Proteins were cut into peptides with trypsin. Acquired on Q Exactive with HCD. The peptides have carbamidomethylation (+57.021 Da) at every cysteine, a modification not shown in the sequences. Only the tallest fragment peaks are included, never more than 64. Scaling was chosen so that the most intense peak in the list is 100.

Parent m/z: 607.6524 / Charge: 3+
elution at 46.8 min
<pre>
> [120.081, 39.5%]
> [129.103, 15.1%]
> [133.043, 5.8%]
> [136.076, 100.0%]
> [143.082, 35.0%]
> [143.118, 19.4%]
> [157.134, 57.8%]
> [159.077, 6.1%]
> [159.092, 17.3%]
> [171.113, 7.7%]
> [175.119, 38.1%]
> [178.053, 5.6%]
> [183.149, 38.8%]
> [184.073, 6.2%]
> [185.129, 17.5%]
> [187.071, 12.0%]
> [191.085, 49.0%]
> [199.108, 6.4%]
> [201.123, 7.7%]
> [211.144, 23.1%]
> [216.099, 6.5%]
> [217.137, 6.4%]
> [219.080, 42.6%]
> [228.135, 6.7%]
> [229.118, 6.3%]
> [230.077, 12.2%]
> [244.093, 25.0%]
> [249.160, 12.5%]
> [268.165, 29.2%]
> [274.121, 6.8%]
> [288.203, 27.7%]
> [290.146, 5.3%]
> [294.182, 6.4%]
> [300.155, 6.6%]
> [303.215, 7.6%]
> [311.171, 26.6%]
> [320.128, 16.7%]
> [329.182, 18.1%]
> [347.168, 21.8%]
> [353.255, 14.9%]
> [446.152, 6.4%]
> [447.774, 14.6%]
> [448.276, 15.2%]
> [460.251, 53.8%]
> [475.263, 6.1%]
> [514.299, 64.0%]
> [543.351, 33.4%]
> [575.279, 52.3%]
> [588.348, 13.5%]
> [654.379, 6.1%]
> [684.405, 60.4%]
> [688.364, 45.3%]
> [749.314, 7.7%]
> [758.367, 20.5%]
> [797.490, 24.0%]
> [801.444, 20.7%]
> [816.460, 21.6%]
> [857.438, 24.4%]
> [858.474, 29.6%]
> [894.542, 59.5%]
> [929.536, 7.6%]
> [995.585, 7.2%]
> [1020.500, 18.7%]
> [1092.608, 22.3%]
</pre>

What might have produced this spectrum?
KALDNTDVYILDLGDR [high, 99%]

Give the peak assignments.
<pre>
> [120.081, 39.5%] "?"
> [129.103, 15.1%] "?"
> [133.043, 5.8%] "?"
> [136.076, 100.0%] "imm. Y"
> [143.082, 35.0%] "?"
> [143.118, 19.4%] "?"
> [157.134, 57.8%] "?"
> [159.077, 6.1%] "?"
> [159.092, 17.3%] "?"
> [171.113, 7.7%] "?"
> [175.119, 38.1%] "y1"
> [178.053, 5.6%] "?"
> [183.149, 38.8%] "?"
> [184.073, 6.2%] "?"
> [185.129, 17.5%] "?"
> [187.071, 12.0%] "?"
> [191.085, 49.0%] "?"
> [199.108, 6.4%] "?"
> [201.123, 7.7%] "?"
> [211.144, 23.1%] "?"
> [216.099, 6.5%] "?"
> [217.137, 6.4%] "?"
> [219.080, 42.6%] "?"
> [228.135, 6.7%] "?"
> [229.118, 6.3%] "?"
> [230.077, 12.2%] "?"
> [244.093, 25.0%] "?"
> [249.160, 12.5%] "?"
> [268.165, 29.2%] "?"
> [274.121, 6.8%] "?"
> [288.203, 27.7%] "?"
> [290.146, 5.3%] "y2"
> [294.182, 6.4%] "?"
> [300.155, 6.6%] "int. ALD"
> [303.215, 7.6%] "?"
> [311.171, 26.6%] "?"
> [320.128, 16.7%] "?"
> [329.182, 18.1%] "?"
> [347.168, 21.8%] "y3"
> [353.255, 14.9%] "?"
> [446.152, 6.4%] "int. DNTD"
> [447.774, 14.6%] "?"
> [448.276, 15.2%] "?"
> [460.251, 53.8%] "y4"
> [475.263, 6.1%] "?"
> [514.299, 64.0%] "?"
> [543.351, 33.4%] "?"
> [575.279, 52.3%] "y5"
> [588.348, 13.5%] "?"
> [654.379, 6.1%] "?"
> [684.405, 60.4%] "?"
> [688.364, 45.3%] "y6"
> [749.314, 7.7%] "?"
> [758.367, 20.5%] "b7"
> [797.490, 24.0%] "?"
> [801.444, 20.7%] "y7"
> [816.460, 21.6%] "?"
> [857.438, 24.4%] "b8"
> [858.474, 29.6%] "?"
> [894.542, 59.5%] "?"
> [929.536, 7.6%] "?"
> [995.585, 7.2%] "?"
> [1020.500, 18.7%] "b9"
> [1092.608, 22.3%] "?"
</pre>

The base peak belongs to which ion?
Identity of m/z 136.076: imm. Y - the immonium ion of tyrosine.